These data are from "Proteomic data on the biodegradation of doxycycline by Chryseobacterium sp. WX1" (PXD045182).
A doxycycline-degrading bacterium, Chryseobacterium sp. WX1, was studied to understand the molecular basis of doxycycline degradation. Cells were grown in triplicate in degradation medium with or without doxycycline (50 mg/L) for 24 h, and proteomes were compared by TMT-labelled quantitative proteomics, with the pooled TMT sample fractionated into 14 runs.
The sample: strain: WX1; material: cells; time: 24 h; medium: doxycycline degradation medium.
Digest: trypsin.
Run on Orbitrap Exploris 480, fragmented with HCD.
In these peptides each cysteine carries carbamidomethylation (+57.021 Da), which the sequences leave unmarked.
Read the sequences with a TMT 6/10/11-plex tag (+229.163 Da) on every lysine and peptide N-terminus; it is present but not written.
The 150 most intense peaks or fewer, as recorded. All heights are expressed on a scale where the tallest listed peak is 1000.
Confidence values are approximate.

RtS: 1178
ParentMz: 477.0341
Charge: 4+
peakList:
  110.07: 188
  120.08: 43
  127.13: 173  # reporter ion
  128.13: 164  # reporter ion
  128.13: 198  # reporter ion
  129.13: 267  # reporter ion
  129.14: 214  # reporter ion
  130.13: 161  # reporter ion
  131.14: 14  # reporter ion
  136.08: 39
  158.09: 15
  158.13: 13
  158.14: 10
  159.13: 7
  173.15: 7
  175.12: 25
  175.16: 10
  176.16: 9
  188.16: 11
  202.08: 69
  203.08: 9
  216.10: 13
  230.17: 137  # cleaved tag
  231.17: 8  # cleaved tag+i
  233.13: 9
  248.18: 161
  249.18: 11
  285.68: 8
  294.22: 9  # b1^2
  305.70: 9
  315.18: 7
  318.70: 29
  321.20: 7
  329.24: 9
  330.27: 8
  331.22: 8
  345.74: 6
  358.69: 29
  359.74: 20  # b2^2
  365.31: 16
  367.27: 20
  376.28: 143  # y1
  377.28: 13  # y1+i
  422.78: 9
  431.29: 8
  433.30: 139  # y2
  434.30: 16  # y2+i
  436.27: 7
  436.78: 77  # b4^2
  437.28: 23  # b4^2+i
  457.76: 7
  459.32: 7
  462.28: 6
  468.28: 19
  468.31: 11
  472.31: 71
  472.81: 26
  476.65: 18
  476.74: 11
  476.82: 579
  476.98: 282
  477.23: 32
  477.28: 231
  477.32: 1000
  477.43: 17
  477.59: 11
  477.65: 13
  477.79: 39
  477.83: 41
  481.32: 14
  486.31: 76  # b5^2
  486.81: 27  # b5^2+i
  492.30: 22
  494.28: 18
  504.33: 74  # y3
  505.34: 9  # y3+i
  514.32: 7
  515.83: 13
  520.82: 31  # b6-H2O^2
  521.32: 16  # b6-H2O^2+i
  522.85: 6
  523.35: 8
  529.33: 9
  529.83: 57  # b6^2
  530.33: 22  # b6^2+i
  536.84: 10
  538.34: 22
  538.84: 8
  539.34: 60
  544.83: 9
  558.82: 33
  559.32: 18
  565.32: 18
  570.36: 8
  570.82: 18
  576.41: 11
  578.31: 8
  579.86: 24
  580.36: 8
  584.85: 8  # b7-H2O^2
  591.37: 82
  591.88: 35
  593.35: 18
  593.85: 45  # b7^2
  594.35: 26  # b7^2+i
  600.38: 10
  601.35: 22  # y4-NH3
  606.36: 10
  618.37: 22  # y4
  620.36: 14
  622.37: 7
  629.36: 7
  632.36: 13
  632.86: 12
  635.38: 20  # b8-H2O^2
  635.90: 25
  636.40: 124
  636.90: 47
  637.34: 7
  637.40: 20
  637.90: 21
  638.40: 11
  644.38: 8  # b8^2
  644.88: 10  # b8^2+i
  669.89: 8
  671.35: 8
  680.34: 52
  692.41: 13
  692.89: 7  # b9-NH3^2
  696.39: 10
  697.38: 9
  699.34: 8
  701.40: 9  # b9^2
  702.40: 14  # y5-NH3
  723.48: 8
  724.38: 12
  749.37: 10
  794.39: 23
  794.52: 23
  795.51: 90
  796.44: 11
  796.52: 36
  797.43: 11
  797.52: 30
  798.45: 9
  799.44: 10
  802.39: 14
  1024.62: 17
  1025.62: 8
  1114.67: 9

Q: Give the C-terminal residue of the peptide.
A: K, lysine.

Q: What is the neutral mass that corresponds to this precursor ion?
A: 1904.107 Da [(m/z − 1.00728) × 4].

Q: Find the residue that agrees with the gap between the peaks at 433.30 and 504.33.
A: The gap equals 71.03 and corresponds to alanine (A), which has a residue mass of 71.04.

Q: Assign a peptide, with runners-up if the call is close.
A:
#1 KMPGVSQTNAGK: 99%

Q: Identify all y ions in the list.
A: y1, y2, y3 and y4.